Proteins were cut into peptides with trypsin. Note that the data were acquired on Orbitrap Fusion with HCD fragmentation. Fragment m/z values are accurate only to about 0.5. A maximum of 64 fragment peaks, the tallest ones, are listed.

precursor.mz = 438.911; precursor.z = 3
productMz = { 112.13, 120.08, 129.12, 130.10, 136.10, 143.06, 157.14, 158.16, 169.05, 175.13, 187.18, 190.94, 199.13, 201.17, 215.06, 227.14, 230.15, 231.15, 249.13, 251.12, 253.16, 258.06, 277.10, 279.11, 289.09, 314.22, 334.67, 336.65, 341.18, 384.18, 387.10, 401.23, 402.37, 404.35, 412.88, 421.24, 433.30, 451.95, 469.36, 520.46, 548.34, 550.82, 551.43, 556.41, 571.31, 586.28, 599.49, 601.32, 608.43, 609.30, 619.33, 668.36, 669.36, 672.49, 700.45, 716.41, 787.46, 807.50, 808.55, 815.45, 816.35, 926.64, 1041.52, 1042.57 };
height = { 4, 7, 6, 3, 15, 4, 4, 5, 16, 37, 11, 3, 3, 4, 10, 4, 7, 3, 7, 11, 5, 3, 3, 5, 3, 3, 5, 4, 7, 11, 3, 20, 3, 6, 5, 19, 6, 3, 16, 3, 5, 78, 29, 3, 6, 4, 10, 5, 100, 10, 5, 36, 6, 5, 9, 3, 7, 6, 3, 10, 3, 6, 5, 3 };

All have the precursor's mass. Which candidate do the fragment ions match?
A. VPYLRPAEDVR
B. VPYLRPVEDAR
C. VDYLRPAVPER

C
Count the b and y ions that match: 5 for A, 4 for B and 13 for C.

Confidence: confident
Ions assigned: [(175.13, "y1+ +R"), (401.23, "y3+ +PE"), (251.12, "y4++ +V"), (571.31, "y5+ +A"), (668.36, "y6+ +P"), (334.67, "y6++"), (412.88, "y7++ +R"), (469.36, "y8++ +L"), (550.82, "y9++ +Y"), (608.43, "y10++ +D"), (215.06, "b2+ +VD"), (815.45, "b7+"), (157.14, "y1-H2O+"), (384.18, "y3-NH3+"), (807.50, "y7-NH3+"), (599.49, "y10-H2O++"), (187.18, "a2+"), (136.10, "imm. Y"), (402.37, "y3+ isotope"), (669.36, "y6+ isotope"), (808.55, "y7-NH3+ isotope"), (816.35, "b7+ isotope")]